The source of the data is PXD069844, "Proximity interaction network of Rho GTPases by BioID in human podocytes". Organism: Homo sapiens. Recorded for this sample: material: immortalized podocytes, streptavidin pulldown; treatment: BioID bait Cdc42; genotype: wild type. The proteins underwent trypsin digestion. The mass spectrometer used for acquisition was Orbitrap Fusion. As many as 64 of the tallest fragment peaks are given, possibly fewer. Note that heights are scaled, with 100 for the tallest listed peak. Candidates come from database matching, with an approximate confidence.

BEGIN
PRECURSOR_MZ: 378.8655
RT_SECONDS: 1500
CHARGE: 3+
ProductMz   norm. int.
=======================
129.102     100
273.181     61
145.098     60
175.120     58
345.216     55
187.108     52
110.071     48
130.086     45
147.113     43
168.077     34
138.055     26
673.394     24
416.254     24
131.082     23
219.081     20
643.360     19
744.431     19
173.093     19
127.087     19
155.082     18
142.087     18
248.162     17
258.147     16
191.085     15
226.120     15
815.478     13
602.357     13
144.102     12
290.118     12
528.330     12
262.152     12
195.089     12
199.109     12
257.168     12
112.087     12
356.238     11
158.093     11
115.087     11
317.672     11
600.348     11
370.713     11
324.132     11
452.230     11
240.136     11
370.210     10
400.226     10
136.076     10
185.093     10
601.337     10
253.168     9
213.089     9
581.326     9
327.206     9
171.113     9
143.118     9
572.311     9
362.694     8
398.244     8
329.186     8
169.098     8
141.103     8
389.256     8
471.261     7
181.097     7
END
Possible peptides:
1. TAM(ox)AAAK(cm)APTK (confidence 0.75)
2. none of these (confidence 0.25)
Observed mass: 1133.575 Da
Peak labels: 147.113 y1; 248.162 y2; 345.216 y3; 416.254 y4; 602.357 y5; 673.394 y6; 744.431 y7; 173.093 b2; 129.102 y1-H2O; 130.086 y1-NH3; 327.206 y3-H2O; 398.244 y4-H2O; 155.082 b2-H2O; 145.098 a2; 290.118 int(AM(ox)A); 329.186 int(AAK(cm)); 400.226 int(AAAK(cm))